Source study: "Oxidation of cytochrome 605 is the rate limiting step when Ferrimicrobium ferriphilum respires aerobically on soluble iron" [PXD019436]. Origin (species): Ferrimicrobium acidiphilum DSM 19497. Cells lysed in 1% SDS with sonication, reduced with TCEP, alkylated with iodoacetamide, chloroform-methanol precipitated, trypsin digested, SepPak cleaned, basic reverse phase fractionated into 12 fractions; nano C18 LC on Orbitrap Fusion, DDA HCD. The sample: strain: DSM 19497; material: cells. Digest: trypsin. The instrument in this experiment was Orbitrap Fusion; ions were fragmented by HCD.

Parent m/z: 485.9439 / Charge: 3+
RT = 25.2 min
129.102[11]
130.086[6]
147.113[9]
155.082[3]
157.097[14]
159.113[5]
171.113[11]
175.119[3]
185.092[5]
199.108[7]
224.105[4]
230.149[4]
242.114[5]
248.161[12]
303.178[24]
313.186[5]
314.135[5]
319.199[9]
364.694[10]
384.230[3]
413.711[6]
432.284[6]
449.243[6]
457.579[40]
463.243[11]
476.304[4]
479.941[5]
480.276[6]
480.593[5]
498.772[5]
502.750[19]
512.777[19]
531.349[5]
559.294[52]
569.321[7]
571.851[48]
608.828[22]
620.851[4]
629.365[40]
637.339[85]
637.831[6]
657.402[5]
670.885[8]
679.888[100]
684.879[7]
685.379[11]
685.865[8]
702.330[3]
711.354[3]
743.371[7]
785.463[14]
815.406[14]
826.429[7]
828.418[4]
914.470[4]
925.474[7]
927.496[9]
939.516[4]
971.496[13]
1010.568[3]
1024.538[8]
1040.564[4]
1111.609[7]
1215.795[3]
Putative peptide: PTDIRDQVVIATK
Est. probability: 0.99
Monoisotopic mass: 1454.8093 Da
Error: +0.4 ppm
Backbone bonds with an ion: 9 of 12
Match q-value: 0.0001
Protein match: L-glyceraldehyde 3-phosphate reductase (gpr4, A0A0D8FRD9)
Taxon: Ferrimicrobium acidiphilum
Order not fixed by the main ion series: I4-Q7
Fragment matches: 147.11 y1, 248.16 y2, 319.20 y3, 432.28 y4, 531.35 y5, 571.85 y10^2+, 629.37 y11^2+, 679.89 y12^2+, 199.11 b2, 314.14 b3, 413.71 b7^2+, 925.47 b8, 463.24 b8^2+, 1024.54 b9, 512.78 b9^2+, 569.32 b10^2+, 129.10 y1-H2O, 130.09 y1-NH3, 230.15 y2-H2O, 620.85 y11-NH3^2+, 670.89 y12-H2O^2+, 171.11 a2, 479.94 precursor-H2O^3+, 480.28 precursor-NH3^3+